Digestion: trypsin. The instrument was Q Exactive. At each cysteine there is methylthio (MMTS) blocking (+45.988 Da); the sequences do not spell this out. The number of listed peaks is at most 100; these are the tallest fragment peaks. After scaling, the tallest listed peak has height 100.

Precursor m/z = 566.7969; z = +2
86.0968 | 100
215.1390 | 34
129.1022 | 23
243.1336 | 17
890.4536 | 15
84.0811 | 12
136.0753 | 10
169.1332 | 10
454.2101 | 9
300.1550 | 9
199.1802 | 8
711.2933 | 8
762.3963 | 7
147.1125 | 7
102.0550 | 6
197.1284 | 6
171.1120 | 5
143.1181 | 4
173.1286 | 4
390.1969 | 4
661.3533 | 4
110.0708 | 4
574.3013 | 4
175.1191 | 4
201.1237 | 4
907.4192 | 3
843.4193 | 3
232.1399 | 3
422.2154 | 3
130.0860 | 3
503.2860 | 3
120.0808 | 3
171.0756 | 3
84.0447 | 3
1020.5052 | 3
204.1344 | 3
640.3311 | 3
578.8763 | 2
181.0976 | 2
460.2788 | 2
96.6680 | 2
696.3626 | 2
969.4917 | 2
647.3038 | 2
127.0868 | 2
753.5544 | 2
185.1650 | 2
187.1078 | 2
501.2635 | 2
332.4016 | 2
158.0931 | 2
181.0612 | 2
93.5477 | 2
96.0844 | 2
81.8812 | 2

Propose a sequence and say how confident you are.
IEGATSALQDK [99%]

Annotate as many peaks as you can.
84.04 -> immonium E-H2O, 84.08 -> immonium K-NH3, 86.10 -> immonium L/I, 102.06 -> immonium E, 129.10 -> y1-H2O, 130.09 -> y1-NH3, 147.11 -> y1, 215.14 -> a2, 243.13 -> b2, 300.16 -> b3, 390.20 -> y3, 503.29 -> y4, 661.35 -> y6, 762.40 -> y7, 890.45 -> y9

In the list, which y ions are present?
y1, y3, y4, y6, y7 and y9.

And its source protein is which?
LOW QUALITY PROTEIN: spectrin beta chain, non-erythrocytic 1-like (LOC103510935, A0A3Q0IWI8), residues 2815 to 2825.

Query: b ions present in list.
b2 and b3.

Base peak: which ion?
The m/z 86.0968 peak is immonium L/I, meaning the immonium ion of leucine or isoleucine.